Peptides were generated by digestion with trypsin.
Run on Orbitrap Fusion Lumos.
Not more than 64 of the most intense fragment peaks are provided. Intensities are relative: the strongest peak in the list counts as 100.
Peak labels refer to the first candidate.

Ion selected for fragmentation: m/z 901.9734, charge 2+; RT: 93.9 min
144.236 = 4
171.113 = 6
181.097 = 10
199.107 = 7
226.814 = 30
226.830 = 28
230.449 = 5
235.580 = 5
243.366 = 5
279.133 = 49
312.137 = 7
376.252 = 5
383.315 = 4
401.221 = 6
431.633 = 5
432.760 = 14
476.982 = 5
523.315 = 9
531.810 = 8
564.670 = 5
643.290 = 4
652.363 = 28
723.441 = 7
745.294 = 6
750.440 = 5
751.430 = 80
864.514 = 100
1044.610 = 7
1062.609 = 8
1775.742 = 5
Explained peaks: y2 +PY at 279.133, b1 +[TMTpro]-A at 376.252, b2 +F at 523.315, b3 +E at 652.363, b4 +V at 751.430, b5 +L at 864.514, b7 +PT at 1062.609, b7-H2O at 1044.610, internal PT-CO at 171.113, internal PT-H2O at 181.097, internal PT at 199.107
First choice: [TMTpro]-AFEVLPTMVMTPY (confidence 99%)
Elemental formula: C78[13C]7H132N14[15N]2O22S2 | Monoisotopic mass: 1801.9319 Da | Mass error: +0.2 ppm | Intensity explained: 66% | Backbone bonds with an ion: 7 of 12 | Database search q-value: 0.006 | Neutral mass: 1801.932 Da | Cleavage: one end was not made by the enzyme